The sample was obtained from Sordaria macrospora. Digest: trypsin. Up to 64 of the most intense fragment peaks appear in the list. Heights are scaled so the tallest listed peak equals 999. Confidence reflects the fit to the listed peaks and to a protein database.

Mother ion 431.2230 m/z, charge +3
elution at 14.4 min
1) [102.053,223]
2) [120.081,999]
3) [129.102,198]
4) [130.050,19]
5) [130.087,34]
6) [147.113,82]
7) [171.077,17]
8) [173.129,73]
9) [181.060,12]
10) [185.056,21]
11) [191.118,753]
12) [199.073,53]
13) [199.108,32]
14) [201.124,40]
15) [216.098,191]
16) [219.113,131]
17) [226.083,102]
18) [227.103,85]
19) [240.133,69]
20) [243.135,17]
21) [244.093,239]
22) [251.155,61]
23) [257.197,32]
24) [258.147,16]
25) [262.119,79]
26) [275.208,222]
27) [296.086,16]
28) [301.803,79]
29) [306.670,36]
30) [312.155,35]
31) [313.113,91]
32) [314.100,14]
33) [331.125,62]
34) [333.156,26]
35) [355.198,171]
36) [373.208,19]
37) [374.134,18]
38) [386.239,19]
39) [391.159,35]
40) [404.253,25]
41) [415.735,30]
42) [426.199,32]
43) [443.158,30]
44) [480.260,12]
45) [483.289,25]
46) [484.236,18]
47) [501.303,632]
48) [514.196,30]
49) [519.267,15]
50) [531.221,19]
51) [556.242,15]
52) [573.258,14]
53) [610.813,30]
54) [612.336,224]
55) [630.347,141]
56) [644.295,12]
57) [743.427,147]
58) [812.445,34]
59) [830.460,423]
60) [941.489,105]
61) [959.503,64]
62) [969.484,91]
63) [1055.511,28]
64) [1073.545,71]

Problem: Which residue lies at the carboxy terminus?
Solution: K, lysine.

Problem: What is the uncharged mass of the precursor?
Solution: A neutral mass of 1290.647 Da follows from (m/z − 1.00728) × 3.

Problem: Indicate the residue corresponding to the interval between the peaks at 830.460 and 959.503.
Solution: The peaks are 129.043 apart, matching glutamate (E) with residue mass 129.043.

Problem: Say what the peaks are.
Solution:
147.113,y1 +K
275.208,y2 +K
404.253,y3 +E
501.303,y4 +P
251.155,y4 2+
630.347,y5 +E
743.427,y6 +I
830.460,y7 +S
415.735,y7 2+
959.503,y8 +E
480.260,y8 2+
1073.545,y9 +N
610.813,y10 2+ +F
219.113,b2 +AF
333.156,b3 +N
129.102,y1-H2O
130.087,y1-NH3
257.197,y2-H2O
386.239,y3-H2O
483.289,y4-H2O
612.336,y5-H2O
306.670,y5-H2O 2+
812.445,y7-H2O
941.489,y8-H2O
531.221,b5-H2O
191.118,a2
173.129,int SI-CO
199.108,int EP-CO
201.124,int SI
216.098,int NE-CO
226.083,int NE-H2O
227.103,int EP
240.133,int EK-H2O
243.135,int IE
244.093,int NE
258.147,int EK
262.119,int FN
313.113,int NES-H2O
331.125,int NES
355.198,int PEK
391.159,int FNE
120.081,imm(F)

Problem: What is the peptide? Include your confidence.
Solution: {"AFNESIEPEKK": "very high"}

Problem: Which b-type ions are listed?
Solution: b2 and b3.

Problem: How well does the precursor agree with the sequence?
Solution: Using the theoretical m/z of 431.2225, one obtains an error of +1.2 ppm.

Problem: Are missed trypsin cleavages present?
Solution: Number missed: 1, directly after K10.

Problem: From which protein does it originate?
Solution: Protein kinase domain-containing protein (SMACR_06699, A0A8S8ZV23), residues 265 to 275.